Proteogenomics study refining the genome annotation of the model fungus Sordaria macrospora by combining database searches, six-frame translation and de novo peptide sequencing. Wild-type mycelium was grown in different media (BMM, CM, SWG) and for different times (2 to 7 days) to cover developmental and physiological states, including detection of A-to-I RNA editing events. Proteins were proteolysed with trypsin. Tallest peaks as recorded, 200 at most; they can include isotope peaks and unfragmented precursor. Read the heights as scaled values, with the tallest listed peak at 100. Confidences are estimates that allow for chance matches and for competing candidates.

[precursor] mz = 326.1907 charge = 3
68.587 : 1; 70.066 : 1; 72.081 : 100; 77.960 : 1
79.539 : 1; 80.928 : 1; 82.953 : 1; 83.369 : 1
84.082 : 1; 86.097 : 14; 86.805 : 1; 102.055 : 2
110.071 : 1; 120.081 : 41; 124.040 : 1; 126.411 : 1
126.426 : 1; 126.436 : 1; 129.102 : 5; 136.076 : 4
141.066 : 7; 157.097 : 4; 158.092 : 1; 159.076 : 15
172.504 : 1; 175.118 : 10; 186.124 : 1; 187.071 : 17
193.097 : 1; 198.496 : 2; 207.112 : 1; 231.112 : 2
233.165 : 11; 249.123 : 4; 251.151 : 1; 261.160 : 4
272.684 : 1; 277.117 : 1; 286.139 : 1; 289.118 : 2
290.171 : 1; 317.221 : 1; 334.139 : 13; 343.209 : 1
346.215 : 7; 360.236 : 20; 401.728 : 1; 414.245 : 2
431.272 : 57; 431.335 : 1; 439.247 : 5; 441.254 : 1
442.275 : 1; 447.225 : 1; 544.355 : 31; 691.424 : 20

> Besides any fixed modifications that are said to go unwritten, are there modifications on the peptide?
No modifications to list.

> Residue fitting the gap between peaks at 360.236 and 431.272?
That is a gap of 71.036, so it matches alanine (A) (residue mass 71.037).

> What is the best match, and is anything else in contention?
VGEFLAGKR, probability 99%

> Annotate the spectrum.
{"175.118": "y1+", "360.236": "y3+", "431.272": "y4+", "544.355": "y5+", "272.684": "y5++", "691.424": "y6+", "346.215": "y6++", "439.247": "y8++", "157.097": "b2+", "286.139": "b3+", "401.728": "b8++", "158.092": "y1-NH3+", "343.209": "y3-NH3+", "414.245": "y4-NH3+", "129.102": "a2+", "159.076": "internal GE-CO", "186.124": "internal GK", "187.071": "internal GE", "233.165": "internal FL-CO", "249.123": "internal EF-CO", "261.160": "internal FL", "277.117": "internal EF", "334.139": "internal GEF", "447.225": "internal GEFL", "72.081": "immonium V", "84.082": "immonium K-NH3", "86.097": "immonium L/I", "102.055": "immonium E", "120.081": "immonium F"}

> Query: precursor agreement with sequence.
Referenced to the computed m/z of 326.1907, the error is +0.1 ppm.

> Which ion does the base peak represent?
At m/z 72.081 the ion is immonium V, which denotes the immonium ion of valine.

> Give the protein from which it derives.
NmrA-like domain-containing protein (SMACR_07474, A0A8S8ZJ84), residues 122 to 130.

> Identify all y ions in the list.
y1, y3, y4, y5, y6 and y8.